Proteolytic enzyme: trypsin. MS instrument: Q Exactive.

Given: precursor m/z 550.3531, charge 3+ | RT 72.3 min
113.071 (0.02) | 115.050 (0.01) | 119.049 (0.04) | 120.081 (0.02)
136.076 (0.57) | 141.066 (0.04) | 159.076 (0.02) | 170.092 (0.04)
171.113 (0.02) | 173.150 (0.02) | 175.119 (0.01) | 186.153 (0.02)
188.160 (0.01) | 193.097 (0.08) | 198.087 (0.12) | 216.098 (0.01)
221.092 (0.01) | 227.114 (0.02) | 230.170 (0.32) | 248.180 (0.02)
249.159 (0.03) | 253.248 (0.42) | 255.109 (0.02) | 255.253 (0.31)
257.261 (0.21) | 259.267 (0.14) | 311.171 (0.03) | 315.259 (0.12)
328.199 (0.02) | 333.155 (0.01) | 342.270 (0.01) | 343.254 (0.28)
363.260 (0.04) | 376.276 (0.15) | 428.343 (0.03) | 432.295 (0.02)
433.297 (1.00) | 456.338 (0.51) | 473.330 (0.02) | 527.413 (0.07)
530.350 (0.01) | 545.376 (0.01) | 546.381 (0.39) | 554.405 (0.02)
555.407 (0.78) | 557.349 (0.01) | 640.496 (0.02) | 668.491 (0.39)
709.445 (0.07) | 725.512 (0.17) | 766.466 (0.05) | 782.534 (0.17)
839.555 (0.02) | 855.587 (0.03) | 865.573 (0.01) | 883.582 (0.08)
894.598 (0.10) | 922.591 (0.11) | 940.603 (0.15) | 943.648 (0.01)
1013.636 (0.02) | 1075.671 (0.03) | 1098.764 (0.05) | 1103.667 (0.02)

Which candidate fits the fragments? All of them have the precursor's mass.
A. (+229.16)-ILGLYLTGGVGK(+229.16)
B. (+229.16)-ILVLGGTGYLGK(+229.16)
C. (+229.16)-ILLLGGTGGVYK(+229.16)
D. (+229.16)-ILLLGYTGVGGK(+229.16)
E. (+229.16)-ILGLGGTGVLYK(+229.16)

(+229.16)-ILVLGGTGYLGK(+229.16), listed as B.

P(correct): 99%
Peak identities: 115.050 = int(GG), 136.076 = immonium Y, 141.066 = int(GT-H2O), 159.076 = int(GT), 171.113 = int(LG), 193.097 = int(GY-CO), 198.087 = int(GGT-H2O), 216.098 = int(GGT), 221.092 = int(GY), 230.170 = cleaved tag, 315.259 = a1, 343.254 = b1, 376.276 = y1, 428.343 = a2, 433.297 = y2, 456.338 = b2, 527.413 = a3, 546.381 = y3, 555.407 = b3, 640.496 = a4, 668.491 = b4, 709.445 = y4, 725.512 = b5, 766.466 = y5, 782.534 = b6, 855.587 = a7, 865.573 = b7-H2O, 883.582 = b7, 922.591 = b8-H2O, 940.603 = b8, 1075.671 = a9, 1103.667 = b9